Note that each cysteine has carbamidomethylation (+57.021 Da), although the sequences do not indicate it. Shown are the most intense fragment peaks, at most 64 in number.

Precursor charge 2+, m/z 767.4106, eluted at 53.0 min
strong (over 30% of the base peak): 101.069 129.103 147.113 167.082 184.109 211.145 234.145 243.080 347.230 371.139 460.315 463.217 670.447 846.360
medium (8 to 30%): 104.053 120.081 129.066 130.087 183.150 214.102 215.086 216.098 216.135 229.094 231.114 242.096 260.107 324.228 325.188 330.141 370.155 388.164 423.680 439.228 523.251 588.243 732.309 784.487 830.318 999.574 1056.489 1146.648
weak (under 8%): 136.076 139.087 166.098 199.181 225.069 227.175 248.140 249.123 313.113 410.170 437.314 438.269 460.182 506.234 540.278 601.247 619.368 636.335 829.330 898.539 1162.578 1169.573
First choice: QMQFTNNPIILSK
Confidence: 99%
Lower-ranked matches: none close
Mods: none
Formula: C68H112N18O20S
Calculated monoisotopic mass: 1532.8021 Da
Intensity explained: 71%
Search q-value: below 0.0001
Observed mass: 1532.807 Da
Residues the ladder does not order: Q1-M2, F4-T5, P8-I9
Assignments: y2 at 234.145, b3-NH3 at 371.139, a1 at 101.069, y1-H2O at 129.103, b7-H2O at 846.360, y3 at 347.230, y6 at 670.447, b2-NH3 at 243.080, y4 at 460.315, y1 at 147.113, PI internal at 211.145, PI-CO internal at 183.150, imm F at 120.081, b2 at 260.107, PII internal at 324.228, b2-H2O at 242.096, b3 at 388.164, y1-NH3 at 130.087, b3-H2O at 370.155, y2-H2O at 216.135, FT-H2O internal at 231.114, b9-H2O at 1056.489, y10 at 1146.648, NN internal at 229.094, b6-H2O at 732.309, TN internal at 216.098, imm M at 104.053, y7 at 784.487, NPI internal at 325.188, TNN internal at 330.141, NNPI internal at 439.228, FT internal at 249.123, II internal at 227.175, II-CO internal at 199.181, y8 at 898.539, PIIL internal at 437.314, NPII internal at 438.269, b10-H2O at 1169.573

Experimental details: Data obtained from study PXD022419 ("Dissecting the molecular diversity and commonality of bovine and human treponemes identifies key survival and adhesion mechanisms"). Sample details: material: cell pellet. The peptides result from digestion with trypsin. Tandem mass spectra were obtained on Q Exactive.